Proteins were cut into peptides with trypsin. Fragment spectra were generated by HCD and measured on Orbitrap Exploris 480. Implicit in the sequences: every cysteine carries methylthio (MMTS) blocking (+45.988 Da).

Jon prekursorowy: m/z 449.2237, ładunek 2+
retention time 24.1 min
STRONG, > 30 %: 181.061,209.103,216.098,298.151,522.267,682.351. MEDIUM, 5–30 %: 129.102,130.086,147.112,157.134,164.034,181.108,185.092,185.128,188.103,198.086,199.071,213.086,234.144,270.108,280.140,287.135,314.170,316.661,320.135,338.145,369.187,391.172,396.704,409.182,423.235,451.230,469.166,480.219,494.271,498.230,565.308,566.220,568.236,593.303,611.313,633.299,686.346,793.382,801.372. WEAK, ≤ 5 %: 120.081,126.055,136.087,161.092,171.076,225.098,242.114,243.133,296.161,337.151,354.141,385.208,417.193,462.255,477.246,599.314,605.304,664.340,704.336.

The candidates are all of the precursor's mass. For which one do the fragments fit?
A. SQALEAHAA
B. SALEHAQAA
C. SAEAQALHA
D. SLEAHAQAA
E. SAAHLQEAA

Chosen: A (SQALEAHAA). b and y ion matches: 8 for A, 2 for B, 0 for C, 2 for D and 2 for E.

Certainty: 99%
Fragment assignments: internal AL-CO = 157.134 | y2 = 161.092 | internal AH-CO = 181.108 | internal AL = 185.128 | a2 = 188.103 | b2-H2O = 198.086 | b2-NH3 = 199.071 | internal AH = 209.103 | b2 = 216.098 | internal LE = 243.133 | b3-NH3 = 270.108 | y3-H2O = 280.140 | b3 = 287.135 | internal ALE-H2O = 296.161 | y3 = 298.151 | internal ALE = 314.170 | internal EAH-H2O = 320.135 | internal EAH = 338.145 | y4 = 369.187 | internal ALEA = 385.208 | y8-H2O++ = 396.704 | internal EAHA = 409.182 | internal LEAH = 451.230 | y5-H2O = 480.219 | y5 = 498.230 | y6-H2O = 593.303 | y6 = 611.313 | y7-H2O = 664.340 | y7 = 682.351 | y8-NH3 = 793.382